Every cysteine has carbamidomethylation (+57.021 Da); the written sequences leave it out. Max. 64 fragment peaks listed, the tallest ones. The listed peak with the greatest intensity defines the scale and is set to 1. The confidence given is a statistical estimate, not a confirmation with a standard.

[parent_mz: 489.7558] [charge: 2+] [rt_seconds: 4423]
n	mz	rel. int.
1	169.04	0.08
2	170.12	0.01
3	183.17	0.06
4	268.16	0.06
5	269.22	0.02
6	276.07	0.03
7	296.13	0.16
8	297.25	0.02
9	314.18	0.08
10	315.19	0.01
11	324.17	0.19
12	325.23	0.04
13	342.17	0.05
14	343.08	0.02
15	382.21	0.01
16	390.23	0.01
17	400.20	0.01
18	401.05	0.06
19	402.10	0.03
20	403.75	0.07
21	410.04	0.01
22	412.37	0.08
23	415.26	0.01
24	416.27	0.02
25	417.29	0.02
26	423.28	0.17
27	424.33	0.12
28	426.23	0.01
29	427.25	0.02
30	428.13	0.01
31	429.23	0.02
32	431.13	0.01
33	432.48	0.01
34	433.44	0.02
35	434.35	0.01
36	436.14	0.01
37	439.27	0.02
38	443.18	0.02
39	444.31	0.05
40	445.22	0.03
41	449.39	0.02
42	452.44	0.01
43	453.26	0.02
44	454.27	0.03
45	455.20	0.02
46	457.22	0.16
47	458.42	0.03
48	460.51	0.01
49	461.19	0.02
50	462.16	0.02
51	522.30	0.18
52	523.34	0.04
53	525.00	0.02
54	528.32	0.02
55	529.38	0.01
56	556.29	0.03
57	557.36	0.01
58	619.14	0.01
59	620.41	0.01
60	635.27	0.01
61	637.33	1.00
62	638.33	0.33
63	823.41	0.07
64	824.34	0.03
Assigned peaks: y2 (276.07), y3 (423.28), y4 (522.30), y5 (637.33), y6 (823.41), y6++ (412.37), b2 (342.17), b3 (457.22), b4 (556.29), b2-H2O (324.17), b3-H2O (439.27), a2 (314.18), y4 iso1 (523.34), y5 iso1 (638.33), y6 iso1 (824.34)
Peptide call: [+42.0106]-LWDVFTR (moderate, 75%)

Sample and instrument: Organism of origin: Trypanosoma cruzi Dm28c. Recorded for this sample: strain: Dm28c; treatment: pull-down bait TcSub2. The peptides come from proteins digested with trypsin. The experiment used LTQ Orbitrap XL ETD as its mass spectrometer. Low-resolution MS/MS; allow 0.5 m/z on fragment masses.